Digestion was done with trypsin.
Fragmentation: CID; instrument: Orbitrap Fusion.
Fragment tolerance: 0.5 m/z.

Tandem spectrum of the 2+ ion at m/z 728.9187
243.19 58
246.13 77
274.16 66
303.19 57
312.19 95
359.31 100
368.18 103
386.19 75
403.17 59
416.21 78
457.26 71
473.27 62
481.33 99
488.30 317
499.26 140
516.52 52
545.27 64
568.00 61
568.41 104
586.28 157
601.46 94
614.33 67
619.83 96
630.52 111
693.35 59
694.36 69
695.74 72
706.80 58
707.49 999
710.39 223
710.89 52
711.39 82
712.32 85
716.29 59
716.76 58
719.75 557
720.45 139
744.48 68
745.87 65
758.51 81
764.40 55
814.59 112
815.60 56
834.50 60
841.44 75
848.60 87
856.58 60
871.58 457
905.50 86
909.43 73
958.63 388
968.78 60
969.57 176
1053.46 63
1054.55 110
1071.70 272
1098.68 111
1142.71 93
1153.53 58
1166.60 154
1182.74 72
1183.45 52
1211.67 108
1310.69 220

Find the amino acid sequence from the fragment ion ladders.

The precursor, m/z 728.9187 with charge state 2+, has neutral mass 1455.823 Da.

y ladder (C-terminus first), start = water + proton (19.018):
y2 246.13: +227.11 = a mass that would fit A + R, or K/Q + V, or L/I + N
y3 359.31: +113.18 = L/I
y4 488.30: +128.99 = E
y5 601.46: +113.16 = L/I
y7 814.59: +213.13 = a mass that would fit G + R, or N + V
y8 871.58: +56.99 = G
y9 958.63: +87.05 = S
y10 1071.70: +113.07 = L/I
y11 1142.71: +71.01 = A
Taking the last y ion from MH+ leaves 314.12 = a mass that would fit K/Q + W

From a start of one proton (1.007), the b ions read from the N-terminal end:
b ion 386.19: +385.18 = a gap, left open
b ion 499.26: +113.07 = L/I
b ion 586.28: +87.02 = S
b ion 856.58: +270.30 = a mass that would fit N + R
b ion 969.57: +112.99 = L/I
b ion 1098.68: +129.11 = E
b ion 1211.67: +112.99 = L/I
b ion 1310.69: +99.02 = V
Mass difference, last b ion to MH+ minus H2O: 128.13 = K/Q

Reading, N- to C-terminus: <gap 314.12>ALSG<gap 213.13>LELV(K/Q) (unresolved stretches are given as masses). Each L may be isoleucine.

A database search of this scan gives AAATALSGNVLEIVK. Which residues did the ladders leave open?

Gap 314.12 -> AAAT (314.159)
Gap 213.13 -> NV (213.111)
Total: 1455.830 Da calculated, 1455.823 Da from the precursor.

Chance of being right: 99%
Assignments:
m/z 246.13: y(2)
m/z 359.31: y(3)
m/z 368.18: b(5)-18
m/z 386.19: b(5)
m/z 481.33: b(6)-18
m/z 488.30: y(4)
m/z 499.26: b(6)
m/z 568.41: b(7)-18
m/z 586.28: b(7)
m/z 601.46: y(5)
m/z 693.35: y(14)^2
m/z 719.75: precursor-18^2
m/z 814.59: y(7)
m/z 815.60: y(7)+i
m/z 856.58: b(10)
m/z 871.58: y(8)
m/z 958.63: y(9)
m/z 969.57: b(11)
m/z 1071.70: y(10)
m/z 1098.68: b(12)
m/z 1142.71: y(11)
m/z 1211.67: b(13)
m/z 1310.69: b(14)